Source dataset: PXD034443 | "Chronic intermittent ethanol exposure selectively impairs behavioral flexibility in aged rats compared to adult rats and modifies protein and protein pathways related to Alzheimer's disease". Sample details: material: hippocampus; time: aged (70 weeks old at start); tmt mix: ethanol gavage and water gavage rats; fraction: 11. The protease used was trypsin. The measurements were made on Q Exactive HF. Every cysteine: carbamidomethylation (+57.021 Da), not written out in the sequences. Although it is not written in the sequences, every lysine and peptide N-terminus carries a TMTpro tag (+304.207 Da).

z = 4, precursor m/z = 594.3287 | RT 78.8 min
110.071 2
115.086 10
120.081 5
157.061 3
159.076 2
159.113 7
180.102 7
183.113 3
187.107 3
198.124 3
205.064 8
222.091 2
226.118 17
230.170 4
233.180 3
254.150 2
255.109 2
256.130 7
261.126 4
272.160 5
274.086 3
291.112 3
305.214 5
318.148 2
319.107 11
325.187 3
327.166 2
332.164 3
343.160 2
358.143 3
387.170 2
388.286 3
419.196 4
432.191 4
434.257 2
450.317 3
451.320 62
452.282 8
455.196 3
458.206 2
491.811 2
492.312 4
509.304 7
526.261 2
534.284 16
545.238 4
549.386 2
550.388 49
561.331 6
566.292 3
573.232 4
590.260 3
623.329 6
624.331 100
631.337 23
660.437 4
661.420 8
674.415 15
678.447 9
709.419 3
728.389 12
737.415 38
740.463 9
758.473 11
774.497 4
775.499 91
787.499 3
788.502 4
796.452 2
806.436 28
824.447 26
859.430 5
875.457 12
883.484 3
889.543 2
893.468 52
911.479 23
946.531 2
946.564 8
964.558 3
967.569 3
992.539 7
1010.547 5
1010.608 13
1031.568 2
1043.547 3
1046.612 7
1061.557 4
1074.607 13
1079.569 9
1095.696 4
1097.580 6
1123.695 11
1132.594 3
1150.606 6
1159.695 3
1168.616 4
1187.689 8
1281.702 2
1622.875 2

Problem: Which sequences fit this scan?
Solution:
- FGDLSSVSAIM(+15.99)GNPQVK (confidence 0.99)

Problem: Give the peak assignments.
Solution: [(120.081, "immonium F"), (159.076, "internal-SA"), (159.113, "internal-SV-28"), (187.107, "internal-SV"), (198.124, "internal-PQ-28"), (205.064, "internal-M(+15.99)G"), (226.118, "internal-PQ"), (254.150, "internal-SAI-18"), (261.126, "internal-IM(+15.99)"), (272.160, "internal-SAI"), (305.214, "whole tag"), (318.148, "internal-IM(+15.99)G"), (319.107, "internal-M(+15.99)GN"), (325.187, "internal-PQV"), (332.164, "internal-AIM(+15.99)"), (419.196, "internal-SAIM(+15.99)"), (432.191, "internal-IM(+15.99)GN"), (451.320, "y1"), (452.282, "b1"), (509.304, "b2"), (550.388, "y2"), (624.331, "b3"), (660.437, "y3-18"), (661.420, "y3-17"), (678.447, "y3"), (709.419, "a4"), (737.415, "b4"), (758.473, "y4-17"), (775.499, "y4"), (796.452, "a5"), (806.436, "b5-18"), (824.447, "b5"), (883.484, "a6"), (889.543, "y5"), (893.468, "b6-18"), (911.479, "b6"), (946.564, "y6"), (992.539, "b7-18"), (1010.547, "b7"), (1079.569, "b8-18"), (1097.580, "b8"), (1150.606, "b9-18"), (1168.616, "b9"), (1281.702, "b10")]

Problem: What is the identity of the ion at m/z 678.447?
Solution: m/z 678.447 is identified as y3, representing the last 3 residues (QVK), charge 1+.

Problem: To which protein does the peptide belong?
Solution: Globin a1 (Hbb-b1, Q62669), residues 46 to 62; the same sequence is also encoded elsewhere (other genes: 2).

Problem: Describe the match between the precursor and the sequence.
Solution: The m/z calculates to 594.3288, so the error is -0.1 ppm.